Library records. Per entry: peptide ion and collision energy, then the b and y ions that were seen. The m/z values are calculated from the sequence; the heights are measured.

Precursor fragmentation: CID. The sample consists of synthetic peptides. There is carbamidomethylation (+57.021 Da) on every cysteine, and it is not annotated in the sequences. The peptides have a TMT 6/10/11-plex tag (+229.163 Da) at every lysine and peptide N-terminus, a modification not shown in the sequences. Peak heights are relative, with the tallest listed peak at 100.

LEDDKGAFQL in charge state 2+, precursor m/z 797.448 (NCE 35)
• 343.254 <8> [b1]
• 472.297 <13> [b2]
• 530.308 <8> [b5 2+]
• 558.819 <9> [b6 2+]
• 587.324 <70> [b3]
• 594.337 <34> [b7 2+]
• 626.325 <1> [y9 2+]
• 667.871 <39> [b8 2+]
• 702.351 <73> [b4]
• 731.901 <100> [b9 2+]
• 892.545 <66> [y6]
• 1007.572 <47> [y7]
• 1059.609 <2> [b5]
• 1116.630 <2> [b6]
• 1122.599 <11> [y8]
• 1187.667 <5> [b7]
• 1251.642 <10> [y9]
• 1334.736 <4> [b8]

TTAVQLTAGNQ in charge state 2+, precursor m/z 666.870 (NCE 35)
• 261.119 <6> [y2]
• 318.141 <12> [y3]
• 331.218 <6> [b1]
• 389.178 <22> [y4]
• 432.266 <3> [b2]
• 490.226 <34> [y5]
• 503.303 <50> [b3]
• 602.371 <100> [b4]
• 603.310 <41> [y6]
• 730.430 <37> [b5]
• 731.368 <34> [y7]
• 830.437 <12> [y8]
• 843.514 <100> [b6]
• 901.474 <3> [y9]
• 944.561 <78> [b7]
• 1015.599 <63> [b8]
• 1072.620 <16> [b9]
• 1186.663 <19> [b10]

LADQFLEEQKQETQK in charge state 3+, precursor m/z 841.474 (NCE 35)
• 343.254 <14> [b1]
• 376.276 <18> [y1]
• 414.291 <16> [b2]
• 504.334 <11> [y2]
• 529.318 <100> [b3]
• 605.382 <35> [y3]
• 610.374 <19> [y6 2+]
• 657.377 <16> [b4]
• 674.403 <37> [y7 2+]
• 734.425 <23> [y4]
• 738.925 <33> [y8 2+]
• 803.446 <23> [y9 2+]
• 804.445 <16> [b5]
• 830.969 <14> [b10 2+]
• 859.988 <19> [y10 2+]
• 862.483 <21> [y5]
• 894.998 <28> [b11 2+]
• 917.529 <16> [b6]
• 933.522 <25> [y11 2+]
• 959.520 <46> [b12 2+]
• 997.552 <63> [y12 2+]
• 1010.044 <14> [b13 2+]
• 1046.572 <39> [b7]
• 1055.065 <32> [y13 2+]
• 1074.073 <26> [b14 2+]
• 1090.584 <77> [y14 2+]
• 1175.615 <54> [b8]
• 1219.741 <5> [y6]
• 1303.673 <7> [b9]
• 1347.800 <4> [y7]
• 1476.842 <2> [y8]
• 1605.885 <4> [y9]

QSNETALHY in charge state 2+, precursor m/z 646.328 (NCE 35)
• 302.658 <1> [y5 2+]
• 319.140 <24> [y2]
• 358.229 <1> [b1]
• 432.224 <5> [y3]
• 503.261 <2> [y4]
• 555.791 <71> [b8 2+]
• 559.304 <2> [b3]
• 604.309 <4> [y5]
• 688.346 <8> [b4]
• 789.394 <6> [b5]
• 860.431 <32> [b6]
• 934.427 <1> [y8]
• 973.515 <100> [b7]

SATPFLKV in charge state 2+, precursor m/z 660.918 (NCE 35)
• 317.202 <15> [b1]
• 388.239 <22> [b2]
• 416.778 <1> [y5 2+]
• 475.344 <18> [y2]
• 489.287 <52> [b3]
• 588.428 <20> [y3]
• 602.379 <63> [b7 2+]
• 733.408 <12> [b5]
• 735.497 <5> [y4]
• 832.549 <100> [y5]
• 846.492 <14> [b6]
• 933.597 <23> [y6]
• 1004.634 <17> [y7]

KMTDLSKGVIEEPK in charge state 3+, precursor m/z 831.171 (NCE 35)
• 301.689 <2> [y3 2+]
• 376.276 <15> [y1]
• 467.775 <8> [b4 2+]
• 472.287 <5> [y6 2+]
• 473.328 <66> [y2]
• 524.317 <1> [b5 2+]
• 567.833 <1> [b6 2+]
• 587.428 <13> [b1]
• 602.371 <11> [y3]
• 679.426 <6> [y8 2+]
• 718.469 <6> [b2]
• 722.942 <7> [y9 2+]
• 731.414 <20> [y4]
• 746.462 <23> [b7 2+]
• 774.973 <31> [b8 2+]
• 779.484 <97> [y10 2+]
• 819.516 <3> [b3]
• 836.998 <4> [y11 2+]
• 844.498 <22> [y5]
• 881.049 <38> [b10 2+]
• 887.522 <7> [y12 2+]
• 934.543 <70> [b4]
• 943.566 <7> [y6]
• 945.570 <34> [b11 2+]
• 953.042 <9> [y13 2+]
• 1000.588 <17> [y7]
• 1010.092 <100> [b12 2+]
• 1047.627 <7> [b5]
• 1058.618 <6> [b13 2+]
• 1134.659 <5> [b6]
• 1444.878 <1> [y9]
• 1491.917 <2> [b7]
• 1557.962 <3> [y10]

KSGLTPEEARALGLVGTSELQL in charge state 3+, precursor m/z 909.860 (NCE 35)
• 422.786 <3> [b4 2+]
• 473.310 <10> [b5 2+]
• 586.358 <5> [b7 2+]
• 587.428 <5> [b1]
• 650.879 <10> [b8 2+]
• 731.482 <3> [b3]
• 747.388 <8> [y7]
• 764.448 <8> [b10 2+]
• 799.967 <8> [b11 2+]
• 843.457 <8> [y16 2+]
• 844.566 <12> [b4]
• 846.457 <10> [y8]
• 856.509 <30> [b12 2+]
• 885.020 <8> [b13 2+]
• 891.983 <5> [y17 2+]
• 941.562 <58> [b14 2+]
• 942.507 <8> [y18 2+]
• 945.613 <5> [b5]
• 991.096 <58> [b15 2+]
• 1016.562 <5> [y10]
• 1019.607 <18> [b16 2+]
• 1070.130 <35> [b17 2+]
• 1071.076 <5> [y21 2+]
• 1113.646 <10> [b18 2+]
• 1178.168 <85> [b19 2+]
• 1234.710 <100> [b20 2+]
• 1298.739 <5> [b21 2+]

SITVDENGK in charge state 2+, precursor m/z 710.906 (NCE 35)
• 317.202 <25> [b1]
• 338.695 <2> [y4 2+]
• 376.276 <26> [y1]
• 396.208 <2> [y5 2+]
• 430.286 <21> [b2]
• 433.297 <17> [y2]
• 445.743 <3> [y6 2+]
• 496.267 <4> [y7 2+]
• 531.334 <33> [b3]
• 547.340 <27> [y3]
• 552.809 <6> [y8 2+]
• 630.402 <24> [b4]
• 676.383 <100> [y4]
• 745.429 <95> [b5]
• 791.410 <47> [y5]
• 874.472 <24> [b6]
• 890.478 <28> [y6]
• 988.515 <23> [b7]
• 991.526 <41> [y7]
• 1045.536 <7> [b8]
• 1104.610 <20> [y8]

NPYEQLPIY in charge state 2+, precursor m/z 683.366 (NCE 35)
• 295.165 <1> [y2]
• 344.213 <2> [b1]
• 392.218 <50> [y3]
• 505.302 <8> [y4]
• 604.329 <2> [b3]
• 633.361 <3> [y5]
• 733.372 <4> [b4]
• 861.430 <12> [b5]
• 974.514 <100> [b6]
• 1022.519 <2> [y8]
• 1184.651 <1> [b8]

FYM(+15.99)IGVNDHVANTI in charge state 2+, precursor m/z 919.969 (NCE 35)
• 377.239 <5> [b1]
• 517.298 <2> [y5]
• 540.302 <7> [b2]
• 654.357 <10> [y6]
• 661.824 <83> [b9 2+]
• 687.337 <11> [b3]
• 711.358 <100> [b10 2+]
• 746.876 <53> [b11 2+]
• 769.384 <3> [y7]
• 800.421 <23> [b4]
• 803.898 <89> [b12 2+]
• 854.422 <38> [b13 2+]
• 857.443 <11> [b5]
• 883.427 <8> [y8]
• 956.511 <20> [b6]
• 982.495 <2> [y9]
• 1039.517 <7> [y10]
• 1070.554 <13> [b7]
• 1152.601 <4> [y11]
• 1185.581 <40> [b8]
• 1299.636 <2> [y12]
• 1322.640 <13> [b9]
• 1421.708 <5> [b10]
• 1462.699 <2> [y13]
• 1492.746 <1> [b11]

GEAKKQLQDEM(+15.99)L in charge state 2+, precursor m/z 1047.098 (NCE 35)
• 416.234 <2> [b2]
• 651.265 <2> [y5]
• 665.427 <7> [b6 2+]
• 721.969 <7> [b7 2+]
• 785.998 <13> [b8 2+]
• 839.484 <3> [y10 2+]
• 843.511 <100> [b9 2+]
• 844.529 <46> [b4]
• 908.033 <25> [b10 2+]
• 981.550 <12> [b11 2+]
• 1201.787 <3> [b5]
• 1249.666 <2> [y8]
• 1329.846 <2> [b6]
• 1442.930 <3> [b7]